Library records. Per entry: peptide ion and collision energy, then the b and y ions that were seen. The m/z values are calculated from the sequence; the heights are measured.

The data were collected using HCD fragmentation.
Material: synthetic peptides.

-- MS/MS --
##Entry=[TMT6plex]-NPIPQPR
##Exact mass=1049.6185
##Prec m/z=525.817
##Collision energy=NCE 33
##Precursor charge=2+
m/z	Int.	assignment
344.2131	0.857	b1+
497.2831	0.286	y4+
554.3500	0.571	b3+
707.4199	1.000	y6+
779.4613	0.428	b5+

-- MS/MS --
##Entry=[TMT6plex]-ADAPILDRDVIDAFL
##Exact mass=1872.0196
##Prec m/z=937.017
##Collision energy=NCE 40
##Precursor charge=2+
m/z	Int.	assignment
132.1019	0.010	y1+
279.1703	0.060	y2+
301.2073	0.180	b1+
416.2343	1.000	b2+
487.2714	0.320	b3+
541.3138	0.030	b8++
578.3184	0.050	y5+
584.3242	0.090	b4+
598.8273	0.180	b9++
648.3615	0.030	b10++
697.4082	0.300	b5+
704.9035	0.030	b11++
762.4170	0.180	b12++
792.4138	0.020	y7+
797.9355	0.020	b13++
810.4922	0.080	b6+
925.5192	0.090	b7+
948.5149	0.090	y8+
1063.5419	0.010	y9+
1176.6259	0.010	y10+
1386.7627	0.030	y12+
1457.7998	0.070	y13+

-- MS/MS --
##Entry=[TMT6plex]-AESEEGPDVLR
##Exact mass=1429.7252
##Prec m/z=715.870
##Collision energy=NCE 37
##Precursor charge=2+
m/z	Int.	assignment
175.1190	0.680	y1+
288.2030	0.080	y2+
301.2073	0.220	b1+
387.2714	1.000	y3+
430.2499	0.290	b2+
502.2984	0.020	y4+
517.2819	0.130	b3+
599.3511	0.060	y5+
646.3245	0.380	b4+
656.3726	0.540	y6+
775.3671	0.500	b5+
785.4152	0.170	y7+
832.3886	0.330	b6+
914.4578	0.050	y8+
929.4413	0.010	b7+
1001.4898	0.220	y9+
1044.4683	0.890	b8+
1130.5323	0.150	y10+
1143.5367	0.190	b9+
1256.6207	0.150	b10+

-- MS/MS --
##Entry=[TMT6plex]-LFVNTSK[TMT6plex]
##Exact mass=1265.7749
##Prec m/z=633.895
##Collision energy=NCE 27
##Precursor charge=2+
m/z	Int.	assignment
343.2543	1.000	b1+
376.2757	0.230	y1+
463.3078	0.220	y2+
490.3227	0.570	b2+
564.3555	0.240	y3+
589.3911	0.460	b3+
678.3984	0.580	y4+
703.4340	0.140	b4+
777.4668	0.350	y5+
804.4817	0.100	b5+
891.5137	0.060	b6+
924.5352	0.520	y6+

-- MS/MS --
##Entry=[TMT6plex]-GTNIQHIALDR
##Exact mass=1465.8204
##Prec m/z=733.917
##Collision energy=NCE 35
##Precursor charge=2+
m/z	Int.	assignment
175.1190	1.000	y1+
287.1917	0.130	b1+
290.1459	0.090	y2+
388.2393	0.110	b2+
403.2299	0.080	y3+
440.7455	0.710	b6++
474.2671	0.210	y4+
497.2876	0.210	b7++
502.2823	0.380	b3+
532.8062	0.310	b8++
589.3481	0.050	b9++
615.3663	0.260	b4+
646.8616	0.090	b10++
724.4100	0.170	y6+
743.4249	0.730	b5+
852.4686	0.180	y7+
880.4838	0.250	b6+
965.5527	0.080	y8+
993.5679	0.100	b7+
1064.6050	0.040	b8+
1079.5956	0.050	y9+
1177.6891	0.020	b9+
1180.6433	0.040	y10+
1292.7161	0.160	b10+

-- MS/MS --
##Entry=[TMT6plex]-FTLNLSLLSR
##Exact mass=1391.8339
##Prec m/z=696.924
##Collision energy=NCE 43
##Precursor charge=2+
m/z	Int.	assignment
175.1190	0.840	y1+
262.1510	0.230	y2+
375.2350	0.140	y3+
377.2386	0.540	b1+
478.2863	0.590	b2+
488.3191	0.140	y4+
575.3511	0.140	y5+
591.3704	0.390	b3+
688.4352	0.280	y6+
705.4133	1.000	b4+
802.4781	0.250	y7+
818.4974	0.390	b5+
905.5294	0.530	b6+
915.5622	0.190	y8+
1016.6099	0.340	y9+
1018.6135	0.140	b7+

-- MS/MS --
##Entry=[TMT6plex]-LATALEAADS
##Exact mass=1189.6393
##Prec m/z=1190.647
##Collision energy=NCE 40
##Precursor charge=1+
m/z	Int.	assignment
343.2543	0.910	b1+
414.2914	0.870	b2+
515.3391	1.000	b3+
586.3762	0.720	b4+
699.4603	0.250	b5+
828.5028	0.190	b6+
899.5400	0.030	b7+

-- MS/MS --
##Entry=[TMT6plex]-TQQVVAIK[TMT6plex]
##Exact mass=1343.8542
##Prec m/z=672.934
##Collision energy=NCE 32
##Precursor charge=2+
m/z	Int.	assignment
331.2179	0.350	b1+
376.2757	1.000	y1+
459.2765	0.290	b2+
489.3598	0.320	y2+
560.3969	0.520	y3+
587.3350	0.480	b3+
659.4653	0.500	y4+
686.4034	0.470	b4+
758.5338	0.230	y5+
785.4719	0.430	b5+
856.5090	0.460	b6+
886.5923	0.300	y6+
969.5930	0.410	b7+
1014.6509	0.190	y7+

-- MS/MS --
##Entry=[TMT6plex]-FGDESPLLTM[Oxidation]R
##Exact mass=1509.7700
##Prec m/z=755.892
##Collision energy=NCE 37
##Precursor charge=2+
m/z	Int.	assignment
175.1190	0.562	y1+
377.2386	0.312	b1+
423.2020	0.031	y3+
434.2601	0.094	b2+
549.2870	1.000	b3+
678.3297	0.406	b4+
765.3616	0.844	b5+
862.4144	0.062	b6+
962.4976	0.031	y8+
975.4985	0.719	b7+
1088.5825	0.250	b8+
1189.6302	0.094	b9+